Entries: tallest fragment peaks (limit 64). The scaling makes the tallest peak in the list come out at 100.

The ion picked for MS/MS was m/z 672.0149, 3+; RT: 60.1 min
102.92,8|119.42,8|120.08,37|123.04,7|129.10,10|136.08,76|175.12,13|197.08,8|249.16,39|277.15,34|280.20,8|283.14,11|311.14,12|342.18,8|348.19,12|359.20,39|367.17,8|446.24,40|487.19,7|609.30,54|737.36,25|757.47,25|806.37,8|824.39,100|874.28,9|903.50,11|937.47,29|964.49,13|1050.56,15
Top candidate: YLALQDLM(+15.99)LLSQYSPSR, probability 0.99
Mods: oxidation on M8; Formula: C90H144N22O28S; Theoretical neutral mass: 2013.0241 Da; Error: -0.6 ppm; Explained intensity: 75%; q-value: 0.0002; Protein match: Nucleoporin NDC1 (NDC1, Q9BTX1); Species: Homo sapiens
Assignments:
  824.39 y7+
  136.08 imm. Y
  609.30 y5+
  446.24 y4+
  359.20 y3+
  249.16 a2+
  277.15 b2+
  937.47 y8+
  737.36 y6+
  1050.56 y9+
  964.49 b8+
  175.12 y1+
  348.19 b3+
  806.37 y7-H2O+
  342.18 y3-NH3+

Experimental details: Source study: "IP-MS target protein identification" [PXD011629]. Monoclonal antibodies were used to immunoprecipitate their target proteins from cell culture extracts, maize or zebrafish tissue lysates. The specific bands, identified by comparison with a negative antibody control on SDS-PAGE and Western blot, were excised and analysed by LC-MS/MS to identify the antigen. The sample: material: SDS-PAGE gel band of immunoprecipitate; treatment: immunoprecipitation with monoclonal antibody; extract: antibody pull-down, in-gel digest. The protease here was trypsin. Frag. method: HCD.